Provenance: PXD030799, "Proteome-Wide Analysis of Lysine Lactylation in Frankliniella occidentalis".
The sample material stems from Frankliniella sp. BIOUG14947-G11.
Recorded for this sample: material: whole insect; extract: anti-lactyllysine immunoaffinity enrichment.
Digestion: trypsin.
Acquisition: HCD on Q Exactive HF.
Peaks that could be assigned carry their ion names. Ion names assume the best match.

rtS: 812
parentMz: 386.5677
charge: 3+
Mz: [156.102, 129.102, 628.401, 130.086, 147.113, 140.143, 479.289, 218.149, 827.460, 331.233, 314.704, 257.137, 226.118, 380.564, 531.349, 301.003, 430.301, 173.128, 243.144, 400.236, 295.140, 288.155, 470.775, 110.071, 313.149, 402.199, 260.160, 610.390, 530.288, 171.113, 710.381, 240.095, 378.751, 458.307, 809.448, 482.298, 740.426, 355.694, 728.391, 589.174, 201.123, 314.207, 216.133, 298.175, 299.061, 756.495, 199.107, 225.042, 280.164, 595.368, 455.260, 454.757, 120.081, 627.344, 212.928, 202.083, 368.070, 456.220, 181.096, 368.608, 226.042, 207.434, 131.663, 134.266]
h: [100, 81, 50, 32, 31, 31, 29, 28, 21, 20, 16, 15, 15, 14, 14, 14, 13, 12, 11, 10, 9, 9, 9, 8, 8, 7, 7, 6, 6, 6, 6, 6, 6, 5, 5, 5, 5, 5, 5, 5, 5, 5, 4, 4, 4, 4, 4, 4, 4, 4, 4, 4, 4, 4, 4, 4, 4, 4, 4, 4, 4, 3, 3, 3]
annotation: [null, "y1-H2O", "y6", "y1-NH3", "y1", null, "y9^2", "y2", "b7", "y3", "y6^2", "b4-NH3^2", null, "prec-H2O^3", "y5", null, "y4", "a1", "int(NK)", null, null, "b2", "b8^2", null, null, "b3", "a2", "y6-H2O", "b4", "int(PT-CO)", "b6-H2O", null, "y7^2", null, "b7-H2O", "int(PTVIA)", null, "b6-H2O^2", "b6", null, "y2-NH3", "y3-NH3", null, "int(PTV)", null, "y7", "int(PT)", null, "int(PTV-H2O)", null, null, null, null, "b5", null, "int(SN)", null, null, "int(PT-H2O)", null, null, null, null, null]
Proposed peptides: {"K[+72.0211]SNKPTVIAK": 0.85}
Modifications: lactylation on K1
Molecular formula: C51H92N14O16
Error: -0.3 ppm